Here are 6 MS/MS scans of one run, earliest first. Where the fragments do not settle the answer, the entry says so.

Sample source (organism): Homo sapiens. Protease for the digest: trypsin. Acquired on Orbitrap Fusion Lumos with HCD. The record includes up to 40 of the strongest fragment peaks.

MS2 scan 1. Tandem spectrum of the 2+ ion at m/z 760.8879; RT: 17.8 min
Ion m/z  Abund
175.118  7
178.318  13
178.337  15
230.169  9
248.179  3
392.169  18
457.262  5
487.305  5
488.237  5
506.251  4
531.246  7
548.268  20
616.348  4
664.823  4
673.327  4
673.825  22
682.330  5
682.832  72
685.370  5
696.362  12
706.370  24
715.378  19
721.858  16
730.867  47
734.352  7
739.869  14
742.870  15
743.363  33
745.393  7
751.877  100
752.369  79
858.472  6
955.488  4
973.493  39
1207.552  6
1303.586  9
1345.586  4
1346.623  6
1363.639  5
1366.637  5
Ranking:
- EK(+229.16)EELDRGC(+57.02)R, very high
Source protein: Hsp90 co-chaperone Cdc37 (CDC37, Q16543); Residues: 46-55
Ions assigned: 175.118 [y1]; 392.169 [y3]; 548.268 [y4]; 696.362 [y9++]; 487.305 [b2]; 616.348 [b3]; 745.393 [b4]; 858.472 [b5]; 973.493 [b6]; 673.825 [b9++]; 531.246 [y4-NH3]; 955.488 [b6-H2O]; 664.823 [b9-H2O++]; 751.877 [prec-H2O++]; 752.369 [prec-NH3++]; 230.169 [intact tag]

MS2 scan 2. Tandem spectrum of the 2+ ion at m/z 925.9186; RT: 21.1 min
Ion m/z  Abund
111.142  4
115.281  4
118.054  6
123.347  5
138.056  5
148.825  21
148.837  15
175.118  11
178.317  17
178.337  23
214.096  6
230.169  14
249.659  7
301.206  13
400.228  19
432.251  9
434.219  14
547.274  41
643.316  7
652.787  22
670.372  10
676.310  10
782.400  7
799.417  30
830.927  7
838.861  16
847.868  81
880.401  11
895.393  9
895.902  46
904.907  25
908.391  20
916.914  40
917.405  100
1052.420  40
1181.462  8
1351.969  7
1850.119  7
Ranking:
- (+229.16)-AMDEC(+57.02)TDEGGRPQR, very high
Source protein: Laminin subunit gamma-1 (LAMC1, P11047); Residues: 36-49
Ions assigned: 175.118 [y1]; 400.228 [y3]; 670.372 [y6]; 799.417 [y7]; 652.787 [y11++]; 301.206 [b1]; 547.274 [b3]; 676.310 [b4]; 1052.420 [b7]; 1181.462 [b8]; 838.861 [b13++]; 916.914 [prec-H2O++]; 917.405 [prec-NH3++]; 230.169 [intact tag]

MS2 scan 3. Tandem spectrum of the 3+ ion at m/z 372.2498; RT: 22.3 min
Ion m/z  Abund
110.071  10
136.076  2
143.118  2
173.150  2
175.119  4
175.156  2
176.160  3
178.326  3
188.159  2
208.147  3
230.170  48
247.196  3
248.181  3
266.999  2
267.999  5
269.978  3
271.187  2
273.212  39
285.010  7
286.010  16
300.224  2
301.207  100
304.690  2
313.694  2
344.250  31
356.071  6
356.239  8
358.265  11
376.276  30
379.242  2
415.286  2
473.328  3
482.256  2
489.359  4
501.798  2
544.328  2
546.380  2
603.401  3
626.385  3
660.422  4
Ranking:
- K(+229.16)PGGGLK(+229.16), moderate
- (+229.16)-KPGGGLK(+229.16), very low
Source protein: Inter-alpha-trypsin inhibitor heavy chain H4 (ITIH4, Q3T052); Residues: 637-643
Ions assigned (first sequence): 376.276 [y1]; 489.359 [y2]; 546.380 [y3]; 603.401 [y4]; 660.422 [y5]; 379.242 [y6++]; 626.385 [b5]; 313.694 [b5++]; 358.265 [y1-H2O]; 304.690 [b5-H2O++]; 230.170 [intact tag]

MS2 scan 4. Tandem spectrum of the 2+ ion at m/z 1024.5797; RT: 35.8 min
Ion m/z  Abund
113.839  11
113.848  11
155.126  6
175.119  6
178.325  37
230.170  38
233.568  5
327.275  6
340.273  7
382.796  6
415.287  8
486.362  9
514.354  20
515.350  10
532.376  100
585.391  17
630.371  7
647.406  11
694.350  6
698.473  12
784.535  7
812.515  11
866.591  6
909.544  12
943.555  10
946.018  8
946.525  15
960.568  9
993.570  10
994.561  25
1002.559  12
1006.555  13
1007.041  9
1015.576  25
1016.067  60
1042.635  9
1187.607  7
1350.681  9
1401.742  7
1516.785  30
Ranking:
- (+229.16)-KGVAINMVTEEDK(+229.16)R, high
Source protein: Eukaryotic initiation factor 4A-I (EIF4A1, P60842); Residues: 369-382
Ions assigned: 175.119 [y1]; 532.376 [y2]; 647.406 [y3]; 1006.555 [y6]; 1350.681 [y9]; 415.287 [b2]; 514.354 [b3]; 585.391 [b4]; 698.473 [b5]; 812.515 [b6]; 943.555 [b7]; 1042.635 [b8]; 1401.742 [b11]; 1516.785 [b12]; 515.350 [y2-NH3]; 630.371 [y3-NH3]; 486.362 [a3]; 1015.576 [prec-H2O++]; 1016.067 [prec-NH3++]; 230.170 [intact tag]

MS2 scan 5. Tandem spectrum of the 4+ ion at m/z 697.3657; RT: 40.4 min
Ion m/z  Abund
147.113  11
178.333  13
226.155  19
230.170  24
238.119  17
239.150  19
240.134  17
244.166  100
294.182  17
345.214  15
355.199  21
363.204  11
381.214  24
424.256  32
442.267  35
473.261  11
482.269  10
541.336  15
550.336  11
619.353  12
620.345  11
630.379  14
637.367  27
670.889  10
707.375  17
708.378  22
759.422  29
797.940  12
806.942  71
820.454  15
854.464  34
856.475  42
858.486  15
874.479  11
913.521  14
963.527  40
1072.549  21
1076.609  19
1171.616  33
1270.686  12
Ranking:
- (+229.16)-RQSDPSIRSVAMEPEEWLSIAR, very low
- (+229.16)-TQRVC(+57.02)APEETTFHLLHLSLM(+15.99)R at M+2, very low
Ions assigned (first sequence): 874.479 [y7]; 541.336 [y5-H2O]; 856.475 [y7-H2O]; 620.345 [b9-NH3++]; 230.170 [intact tag]

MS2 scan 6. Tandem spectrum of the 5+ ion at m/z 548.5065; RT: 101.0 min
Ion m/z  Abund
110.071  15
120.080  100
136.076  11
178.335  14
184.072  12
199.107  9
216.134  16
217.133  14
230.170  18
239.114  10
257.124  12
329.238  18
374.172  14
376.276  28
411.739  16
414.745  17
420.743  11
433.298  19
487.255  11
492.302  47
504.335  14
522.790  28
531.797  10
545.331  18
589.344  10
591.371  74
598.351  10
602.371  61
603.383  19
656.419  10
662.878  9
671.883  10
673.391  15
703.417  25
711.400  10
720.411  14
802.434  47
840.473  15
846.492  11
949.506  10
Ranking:
- (+229.16)-VYVPTGFSAFPFELLHTPEK(+229.16) at M+1, very high
Source protein: Epoxide hydrolase 1 (EPHX1, P07099); Residues: 392-411
Ions assigned: 376.276 [y1]; 602.371 [y3]; 703.417 [y4]; 840.473 [y5]; 420.743 [y5++]; 598.351 [y8++]; 671.883 [y9++]; 720.411 [y10++]; 329.238 [b1]; 492.302 [b2]; 591.371 [b3]; 846.492 [b6]; 411.739 [y5-H2O++]; 589.344 [y8-H2O++]; 662.878 [y9-H2O++]; 711.400 [y10-H2O++]; 199.107 [int. PT]; 239.114 [int. HT]; 374.172 [int. PFE]; 487.255 [int. PFEL]; 110.071 [imm H]; 120.080 [imm F]; 136.076 [imm Y]; 230.170 [intact tag]